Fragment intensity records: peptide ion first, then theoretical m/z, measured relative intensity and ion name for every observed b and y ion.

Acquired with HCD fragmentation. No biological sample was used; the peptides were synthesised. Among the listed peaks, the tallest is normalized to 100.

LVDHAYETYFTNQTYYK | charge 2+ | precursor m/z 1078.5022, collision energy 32
147.113 25 y(1)
310.176 61 y(2)
328.187 7 b(3)
465.246 54 b(4)
473.239 43 y(3)
536.283 100 b(5)
546.753 6 b(9) 2+
574.287 42 y(4)
699.346 35 b(6)
702.346 21 y(5)
791.862 9 b(13) 2+
816.389 30 y(6)
828.389 41 b(7)
914.912 15 y(14) 2+
917.436 39 y(7)
929.436 29 b(8)
972.426 15 y(15) 2+
1064.505 40 y(8)
1092.500 41 b(9)
1227.568 30 y(9)
1239.568 34 b(10)
1328.616 33 y(10)
1340.616 15 b(11)
1454.659 10 b(12)
1457.658 35 y(11)
1582.717 5 b(13)
1620.722 52 y(12)
1691.759 31 y(13)

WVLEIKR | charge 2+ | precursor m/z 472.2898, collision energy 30
175.119 9 y(1)
286.155 17 b(2)
303.214 2 y(2)
329.716 7 y(5) 2+
379.250 4 y(6) 2+
399.239 1 b(3)
416.298 8 y(3)
528.282 1 b(4)
545.341 16 y(4)
658.425 100 y(5)
757.493 22 y(6)

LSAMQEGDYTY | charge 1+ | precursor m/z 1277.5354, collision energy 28
182.081 2 y(1)
201.123 3 b(2)
272.160 38 b(3)
283.129 17 y(2)
403.201 31 b(4)
531.260 56 b(5)
618.241 3 y(5)
660.302 62 b(6)
717.324 22 b(7)
747.283 31 y(6)
832.351 100 b(8)
875.342 34 y(7)
995.414 47 b(9)
1006.382 12 y(8)
1077.419 5 y(9)
1096.462 25 b(10)
1164.451 2 y(10)

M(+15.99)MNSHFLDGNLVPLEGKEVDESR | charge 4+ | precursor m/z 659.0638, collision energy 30
175.119 3 y(1)
262.151 9 y(2)
391.194 3 y(3)
420.214 15 y(11) 3+
431.717 2 y(7) 2+
506.221 2 y(4)
524.749 8 y(9) 2+
581.291 8 y(10) 2+
582.234 20 b(10) 2+
605.289 4 y(5)
629.817 100 y(11) 2+
638.776 9 b(11) 2+
679.352 13 y(12) 2+
734.332 11 y(6)
764.285 2 b(6)
862.427 3 y(7)
878.939 3 y(16) 2+
919.448 12 y(8)
1048.491 13 y(9)
1163.461 13 b(10)
1258.627 13 y(11)
1276.545 3 b(11)

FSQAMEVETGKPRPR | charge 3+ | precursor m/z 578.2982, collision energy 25
235.108 26 b(2)
434.203 12 b(4)
470.770 10 y(8) 2+
520.304 14 y(9) 2+
584.825 29 y(10) 2+
650.346 68 y(11) 2+
685.864 100 y(12) 2+
749.893 49 y(13) 2+
793.409 47 y(14) 2+

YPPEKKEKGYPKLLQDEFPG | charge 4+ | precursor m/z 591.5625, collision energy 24
173.092 94 y(2)
261.123 11 b(2)
320.160 3 y(3)
500.777 1 b(8) 2+
529.287 1 b(9) 2+
557.987 1 b(14) 3+
572.306 1 y(10) 2+
600.673 1 b(15) 3+
610.819 4 b(10) 2+
639.016 6 b(16) 3+
682.030 34 b(17) 3+
701.709 1 y(18) 3+
731.053 100 b(18) 3+
779.935 1 b(13) 2+
836.477 2 b(14) 2+
900.506 2 b(15) 2+
958.020 2 b(16) 2+
1022.541 11 b(17) 2+

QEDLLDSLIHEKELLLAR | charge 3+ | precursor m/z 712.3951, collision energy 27
175.119 4 y(1)
246.156 1 y(2)
258.108 14 b(2)
359.240 3 y(3)
373.135 5 b(3)
421.777 2 y(7) 2+
472.324 4 y(4)
486.219 4 b(4)
486.298 3 y(8) 2+
554.827 18 y(9) 2+
585.408 5 y(5)
599.304 3 b(5)
611.369 11 y(10) 2+
667.911 6 y(11) 2+
711.427 40 y(12) 2+
714.330 1 b(6)
714.451 9 y(6)
768.941 100 y(13) 2+
825.483 74 y(14) 2+
842.546 5 y(7)
882.025 15 y(15) 2+
939.538 45 y(16) 2+
945.515 1 b(16) 2+
971.588 6 y(8)
1004.060 8 y(17) 2+
1108.647 5 y(9)

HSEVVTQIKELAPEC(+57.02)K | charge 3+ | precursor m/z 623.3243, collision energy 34
147.113 30 y(1)
225.098 29 b(2)
307.143 71 y(2)
327.166 8 b(6) 2+
354.141 13 b(3)
436.186 7 y(3)
453.209 33 b(4)
487.752 10 y(8) 2+
533.239 100 y(4)
552.278 34 b(5)
576.306 14 b(10) 2+
604.276 35 y(5)
608.324 4 y(10) 2+
632.848 3 b(11) 2+
653.325 10 b(6)
658.848 7 y(11) 2+
708.382 6 y(12) 2+
717.360 19 y(6)
757.916 5 y(13) 2+
781.384 33 b(7)
822.437 3 y(14) 2+
846.403 39 y(7)
865.953 10 y(15) 2+
894.468 22 b(8)
974.498 31 y(8)
1087.582 9 y(9)
1215.640 5 y(10)
1316.688 7 y(11)

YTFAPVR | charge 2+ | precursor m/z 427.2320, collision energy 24
175.119 3 y(1)
221.642 1 y(4) 2+
265.118 25 b(2)
274.187 1 y(2)
295.176 3 y(5) 2+
345.700 2 y(6) 2+
371.240 26 y(3)
412.187 2 b(3)
442.277 28 y(4)
483.224 1 b(4)
589.346 100 y(5)
690.393 23 y(6)

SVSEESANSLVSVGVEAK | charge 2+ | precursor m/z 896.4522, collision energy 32
147.113 9 y(1)
187.108 36 b(2)
218.150 20 y(2)
274.140 15 b(3)
347.193 22 y(3)
403.182 5 b(4)
446.261 10 y(4)
503.282 80 y(5)
532.225 6 b(5)
602.351 24 y(6)
619.257 3 b(6)
689.383 100 y(7)
788.451 44 y(8)
891.369 4 b(9)
901.535 23 y(9)
988.567 34 y(10)
1102.610 43 y(11)
1173.647 27 y(12)
1260.679 45 y(13)
1389.722 18 y(14)
1518.765 5 y(15)
1605.797 10 y(16)

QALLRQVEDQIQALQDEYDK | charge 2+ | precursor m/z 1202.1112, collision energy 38
147.113 31 y(1)
200.103 18 b(2)
262.140 54 y(2)
313.187 31 b(3)
425.203 53 y(3)
426.271 5 b(4)
554.246 39 y(4)
582.372 11 b(5)
591.317 26 b(10) 2+
647.859 8 b(11) 2+
669.273 46 y(5)
710.431 12 b(6)
711.889 7 b(12) 2+
747.407 10 b(13) 2+
797.331 25 y(6)
809.499 14 b(7)
911.429 5 y(15) 2+
938.542 25 b(8)
981.452 19 y(8)
1053.569 100 b(9)
1109.511 7 y(9)
1181.627 35 b(10)
1222.595 2 y(10)
1294.711 27 b(11)
1350.654 4 y(11)
1422.770 21 b(12)
1493.807 14 b(13)
1606.891 6 b(14)
1849.977 5 b(16)

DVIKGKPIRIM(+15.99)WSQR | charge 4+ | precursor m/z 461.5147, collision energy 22
175.119 1 y(1)
215.103 12 b(2)
303.178 1 y(2)
321.203 2 b(6) 2+
328.187 2 b(3)
390.210 1 y(3)
401.554 30 y(9) 3+
423.257 1 b(11) 3+
444.252 1 y(10) 3+
463.259 2 y(11) 3+
485.283 1 b(12) 3+
496.758 1 y(7) 2+
505.957 11 y(12) 3+
513.303 1 b(5)
514.294 1 b(13) 3+
543.652 100 y(13) 3+
553.300 3 y(8) 2+
576.289 1 y(4)
576.675 2 y(14) 3+
601.827 28 y(9) 2+
641.398 5 b(6)
694.385 5 y(11) 2+